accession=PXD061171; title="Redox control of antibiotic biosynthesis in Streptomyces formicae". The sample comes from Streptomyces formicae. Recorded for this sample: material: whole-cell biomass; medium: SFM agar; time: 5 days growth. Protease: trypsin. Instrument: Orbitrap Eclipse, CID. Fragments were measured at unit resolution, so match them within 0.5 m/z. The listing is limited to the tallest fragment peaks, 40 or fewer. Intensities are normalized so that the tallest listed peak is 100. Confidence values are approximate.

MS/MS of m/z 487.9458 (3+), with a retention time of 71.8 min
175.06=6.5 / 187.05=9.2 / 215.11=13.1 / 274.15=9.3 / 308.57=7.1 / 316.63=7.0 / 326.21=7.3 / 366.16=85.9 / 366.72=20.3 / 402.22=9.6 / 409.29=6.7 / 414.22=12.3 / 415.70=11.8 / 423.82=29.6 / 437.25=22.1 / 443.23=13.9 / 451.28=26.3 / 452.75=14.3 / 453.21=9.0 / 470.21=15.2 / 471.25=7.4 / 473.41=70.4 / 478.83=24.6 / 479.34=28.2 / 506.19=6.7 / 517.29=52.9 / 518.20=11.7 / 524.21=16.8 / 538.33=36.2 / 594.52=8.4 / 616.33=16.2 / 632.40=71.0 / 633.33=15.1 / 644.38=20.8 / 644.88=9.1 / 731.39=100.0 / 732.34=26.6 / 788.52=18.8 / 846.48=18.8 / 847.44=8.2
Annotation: 175.06 [y1], 274.15 [y2], 402.22 [y3], 517.29 [y4], 616.33 [y5], 308.57 [y5++], 731.39 [y6], 366.16 [y6++], 415.70 [y7++], 632.40 [b3], 316.63 [b3++], 846.48 [b5], 423.82 [b5++], 473.41 [b6++], 644.38 [b9++], 518.20 [y4 13C], 633.33 [b3 13C], 732.34 [y6 13C], 847.44 [b5 13C]
Proposed peptides:
1. [TMTpro]-VDLVDVDQVR, 99%
Mods: a TMTpro tag on the N-terminus | Calculated mass: 1460.8159 Da | Mass error: -0.3 ppm | Organism: Streptomyces formicae | Measured neutral mass: 1460.816 Da